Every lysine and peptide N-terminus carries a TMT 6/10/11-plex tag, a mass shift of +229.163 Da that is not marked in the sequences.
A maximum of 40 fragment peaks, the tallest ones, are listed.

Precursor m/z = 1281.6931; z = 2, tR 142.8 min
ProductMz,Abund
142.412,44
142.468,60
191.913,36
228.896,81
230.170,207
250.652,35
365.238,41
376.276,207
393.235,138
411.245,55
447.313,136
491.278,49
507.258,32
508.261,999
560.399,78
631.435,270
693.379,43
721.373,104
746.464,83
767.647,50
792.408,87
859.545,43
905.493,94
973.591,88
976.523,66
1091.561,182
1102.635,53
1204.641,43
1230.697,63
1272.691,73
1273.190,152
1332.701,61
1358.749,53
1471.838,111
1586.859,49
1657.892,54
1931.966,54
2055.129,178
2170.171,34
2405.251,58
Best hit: YN(deam)GGVALADLQQENLDALAK
Assignment confidence: almost certain
Other candidates: -
Precursor error: -1.0 ppm
Share of listed intensity explained: 88%
Backbone bonds with an ion: 17 of 19
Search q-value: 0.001
Organism: Lacticaseibacillus rhamnosus
Neutral mass: 2561.372 Da
Stretches of unproven order: G3-V5
Annotation: 230.170 = cleaved tag, 365.238 = a1, 376.276 = y1, 393.235 = b1, 447.313 = y2, 508.261 = b2, 560.399 = y3, 631.435 = y4, 693.379 = a5, 721.373 = b5, 746.464 = y5, 792.408 = b6, 859.545 = y6, 905.493 = b7, 973.591 = y7, 976.523 = b8, 1091.561 = b9, 1102.635 = y8, 1204.641 = b10, 1230.697 = y9, 1272.691 = precursor-H2O^2+, 1273.190 = precursor-NH3^2+, 1332.701 = b11, 1358.749 = y10, 1471.838 = y11, 1586.859 = y12, 1657.892 = y13, 1931.966 = b16, 2055.129 = y18, 2170.171 = y19

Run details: Biological source: Lacticaseibacillus rhamnosus. The sample: strain: BS-Pro-8 (KCTC 15876BP); material: bacterial vesicles (extracellular vesicles and cell-derived vesicles, pooled); method: TMT 6-plex, nano-LC C18, Orbitrap Exploris 480; tmt channels: extracellular vesicles and cell-derived vesicles. Digestion of the proteins employed trypsin. Fragmentation was done with HCD.